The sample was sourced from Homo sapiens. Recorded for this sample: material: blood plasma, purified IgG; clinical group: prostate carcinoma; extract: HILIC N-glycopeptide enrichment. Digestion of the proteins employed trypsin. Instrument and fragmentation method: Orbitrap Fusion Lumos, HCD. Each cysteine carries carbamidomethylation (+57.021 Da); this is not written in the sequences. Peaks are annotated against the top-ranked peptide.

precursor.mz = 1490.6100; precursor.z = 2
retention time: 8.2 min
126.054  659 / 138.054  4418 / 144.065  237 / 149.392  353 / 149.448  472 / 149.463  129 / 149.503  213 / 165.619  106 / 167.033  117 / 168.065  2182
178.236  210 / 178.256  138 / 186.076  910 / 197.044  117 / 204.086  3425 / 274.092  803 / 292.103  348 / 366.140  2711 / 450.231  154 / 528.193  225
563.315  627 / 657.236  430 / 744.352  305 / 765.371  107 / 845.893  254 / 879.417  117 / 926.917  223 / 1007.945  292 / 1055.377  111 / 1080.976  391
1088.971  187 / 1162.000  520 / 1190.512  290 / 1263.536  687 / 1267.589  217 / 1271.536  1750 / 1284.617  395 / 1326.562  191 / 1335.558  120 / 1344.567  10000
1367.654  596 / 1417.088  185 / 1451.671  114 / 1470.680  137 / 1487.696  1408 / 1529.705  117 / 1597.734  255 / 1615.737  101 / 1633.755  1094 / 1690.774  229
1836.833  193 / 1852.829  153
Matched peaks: 450.231 -> y4; 563.315 -> y5 +I; 765.371 -> y7 +SD; 879.417 -> y8 +N; 138.054 -> HexNAc fragment oxonium; 144.065 -> HexNAc fragment oxonium; 168.065 -> HexNAc-2H2O oxonium; 186.076 -> HexNAc-H2O oxonium; 204.086 -> HexNAc oxonium; 274.092 -> NeuAc-H2O oxonium; 292.103 -> NeuAc oxonium; 366.140 -> HexHexNAc oxonium; 528.193 -> Hex2HexNAc oxonium; 657.236 -> HexHexNAcNeuAc oxonium; 744.352 -> Y1^2; 845.893 -> Y2^2; 926.917 -> Y3^2; 1007.945 -> Y4^2; 1088.971 -> Y5^2; 1284.617 -> Y0; 1487.696 -> Y1; 1633.755 -> Y1+Fuc; 1690.774 -> Y2; 1836.833 -> Y2+Fuc; 1852.829 -> Y3
Plausible peptides:
#1 YKN[Glycan:HexNAc3Hex4Fuc1NeuAc1]NSDISSTR selected as M+1 (90%)
Chemical formula: C117H191N21O68; Monoisotopic mass: 2978.2133 Da; Matched intensity: 54%; Backbone bonds with an ion: 4 of 10; Protein: Immunoglobulin heavy constant mu (IGHM, P01871); Residues: 44-54; Neutral mass: 2979.205 Da (M+1 peak); Order not fixed by the main ion series: Y1-N3, S5-D6, S8-R11